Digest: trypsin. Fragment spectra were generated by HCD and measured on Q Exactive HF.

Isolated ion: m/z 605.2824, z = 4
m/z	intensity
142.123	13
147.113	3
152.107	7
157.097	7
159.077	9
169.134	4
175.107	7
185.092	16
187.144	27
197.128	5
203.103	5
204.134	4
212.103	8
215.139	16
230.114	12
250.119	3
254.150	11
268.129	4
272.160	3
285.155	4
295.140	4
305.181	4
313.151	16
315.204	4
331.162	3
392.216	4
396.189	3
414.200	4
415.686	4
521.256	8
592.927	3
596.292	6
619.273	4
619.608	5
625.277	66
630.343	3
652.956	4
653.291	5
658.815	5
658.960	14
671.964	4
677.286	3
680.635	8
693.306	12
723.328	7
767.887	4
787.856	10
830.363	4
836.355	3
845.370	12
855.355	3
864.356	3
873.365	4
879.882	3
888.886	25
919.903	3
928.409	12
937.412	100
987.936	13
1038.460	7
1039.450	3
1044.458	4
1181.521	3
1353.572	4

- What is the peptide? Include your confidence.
  LTGATTPSDEETRASAHGDESTGK
Chance of being right: 99%
Also possible: nothing close

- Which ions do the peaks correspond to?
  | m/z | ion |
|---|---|
| 937.412 | y18(2+) |
| 625.277 | y18(3+) |
| 187.144 | a2 |
| 888.886 | y17(2+) |
| 215.139 | b2 |
| 185.092 | PS internal |
| 658.960 | y19(3+) |
| 987.936 | y19(2+) |
| 230.114 | TGA internal |
| 693.306 | y7 |
| 845.370 | y16(2+) |
| 928.409 | y18-18(2+) |
| 254.150 | b3-18 |
| 787.856 | y15(2+) |
| 159.077 | TG internal |
| 521.256 | y5 |
| 212.103 | TGA-18 internal |
| 175.107 | TT-28 internal |
| 157.097 | PS-28 internal |
| 1038.460 | y20(2+) |
| 723.328 | y14(2+) |
| 203.103 | TT internal |
| 197.128 | b2-18 |
| 658.815 | y13(2+) |
| 830.363 | y8 |
| 415.686 | y8(2+) |
| 204.134 | y2 |
| 392.216 | y4 |
| 305.181 | y3 |
| 147.113 | y1 |
| 879.882 | y17-18(2+) |
| 272.160 | b3 |
| 592.927 | y17(3+) |
| 331.162 | TGAT internal |

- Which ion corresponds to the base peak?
  Assignment for m/z 937.412: y18(2+), i.e. the last 18 residues (PSDEETRASAHGDESTGK), charge 2+.

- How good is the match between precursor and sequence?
  Taking 605.2808 as the calculated m/z, the error equals +2.6 ppm.

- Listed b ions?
  b2 and b3.